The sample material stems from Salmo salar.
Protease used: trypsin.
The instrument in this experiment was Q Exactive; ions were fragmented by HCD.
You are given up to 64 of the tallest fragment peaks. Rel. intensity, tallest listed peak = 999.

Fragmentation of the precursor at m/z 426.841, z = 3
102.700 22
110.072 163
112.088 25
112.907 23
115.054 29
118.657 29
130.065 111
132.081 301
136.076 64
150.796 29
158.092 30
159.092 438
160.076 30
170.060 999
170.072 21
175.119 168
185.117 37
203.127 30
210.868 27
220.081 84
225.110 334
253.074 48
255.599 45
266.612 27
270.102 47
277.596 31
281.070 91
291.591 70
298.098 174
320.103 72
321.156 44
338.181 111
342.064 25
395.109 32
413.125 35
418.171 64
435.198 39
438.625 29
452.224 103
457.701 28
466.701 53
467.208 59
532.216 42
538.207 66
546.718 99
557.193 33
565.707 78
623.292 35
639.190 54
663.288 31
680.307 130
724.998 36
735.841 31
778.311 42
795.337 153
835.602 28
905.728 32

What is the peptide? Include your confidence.
WC[Carbamidomethyl]HDGGNNYR [secure]

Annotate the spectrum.
| m/z | ion |
|---|---|
| 175.119 | y1 |
| 338.181 | y2 |
| 452.224 | y3 |
| 623.292 | y5 |
| 680.307 | y6 |
| 795.337 | y7 |
| 466.701 | y8^2+ |
| 546.718 | y9^2+ |
| 158.092 | y1-NH3 |
| 321.156 | y2-NH3 |
| 435.198 | y3-NH3 |
| 663.288 | y6-NH3 |
| 778.311 | y7-NH3 |
| 457.701 | y8-H2O^2+ |
| 538.207 | y9-NH3^2+ |
| 413.125 | int C[Carbamidomethyl]HD |
| 110.072 | H immonium |
| 112.088 | R-NH3 immonium |
| 136.076 | Y immonium |
| 159.092 | W immonium |